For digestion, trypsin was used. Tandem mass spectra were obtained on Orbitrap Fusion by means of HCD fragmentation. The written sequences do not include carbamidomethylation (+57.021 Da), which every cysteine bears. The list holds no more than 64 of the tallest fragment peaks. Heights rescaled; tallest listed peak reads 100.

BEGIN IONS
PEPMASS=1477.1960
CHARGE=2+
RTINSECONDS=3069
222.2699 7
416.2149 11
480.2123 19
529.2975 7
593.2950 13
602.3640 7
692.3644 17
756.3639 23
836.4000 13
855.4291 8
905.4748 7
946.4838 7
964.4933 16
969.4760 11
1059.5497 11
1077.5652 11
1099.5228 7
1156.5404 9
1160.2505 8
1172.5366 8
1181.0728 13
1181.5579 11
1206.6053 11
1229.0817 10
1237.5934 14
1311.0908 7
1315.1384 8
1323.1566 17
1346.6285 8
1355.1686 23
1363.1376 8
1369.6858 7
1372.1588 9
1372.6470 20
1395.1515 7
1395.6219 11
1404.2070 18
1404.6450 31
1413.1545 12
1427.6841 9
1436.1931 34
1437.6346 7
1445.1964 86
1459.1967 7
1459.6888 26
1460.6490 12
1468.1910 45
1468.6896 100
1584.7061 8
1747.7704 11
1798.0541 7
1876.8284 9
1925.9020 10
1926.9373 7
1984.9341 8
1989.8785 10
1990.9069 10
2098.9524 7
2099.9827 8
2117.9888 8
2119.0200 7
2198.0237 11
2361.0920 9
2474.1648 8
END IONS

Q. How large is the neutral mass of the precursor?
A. Neutral mass = 2 × (m/z − 1.00728) = 2952.377 Da.

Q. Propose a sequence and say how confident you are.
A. EDGNILGHKLEYNYNSHNVYIM[Oxidation]ADK - 0.99

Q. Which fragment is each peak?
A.
- y4, 480.2123
- y5, 593.2950
- y6, 756.3639
- y7, 855.4291
- y8, 969.4760
- y13, 1584.7061
- y14, 1747.7704
- y15, 1876.8284
- y16, 1989.8785
- y17, 2117.9888
- y19^2, 1156.5404
- y23^2, 1355.1686
- b8, 836.4000
- b9, 964.4933
- b10, 1077.5652
- b11, 1206.6053
- b12, 1369.6858
- b17, 1984.9341
- b18, 2098.9524
- b19, 2198.0237
- b19^2, 1099.5228
- b20, 2361.0920
- b21, 2474.1648
- b21^2, 1237.5934
- b22^2, 1311.0908
- b23^2, 1346.6285
- y4-CH4SO, 416.2149
- y5-CH4SO, 529.2975
- y6-CH4SO, 692.3644
- y8-CH4SO, 905.4748
- y16-CH4SO, 1925.9020
- y17-H2O, 2099.9827
- y23-CH4SO^2, 1323.1566
- b9-H2O, 946.4838
- b10-H2O, 1059.5497
- b20-NH3^2, 1172.5366
- b21-NH3^2, 1229.0817
- b24-H2O^2, 1395.1515
- b24-NH3^2, 1395.6219
- p-CH4SO^2, 1445.1964
- p-H2O^2, 1468.1910
- p-NH3^2, 1468.6896

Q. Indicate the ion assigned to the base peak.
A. m/z 1468.6896 corresponds to p-NH3^2, i.e. the whole peptide after loss of ammonia.

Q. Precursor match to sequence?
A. +2.1 ppm, based on a calculated m/z of 1477.1929.

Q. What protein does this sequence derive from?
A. Green fluorescent protein (GFP, P42212, Aequorea victoria), residues 132 to 156.

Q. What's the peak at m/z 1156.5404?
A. Identity of m/z 1156.5404: y19^2 - the last 19 residues (GHKLEYNYNSHNVYIMADK), charge 2+.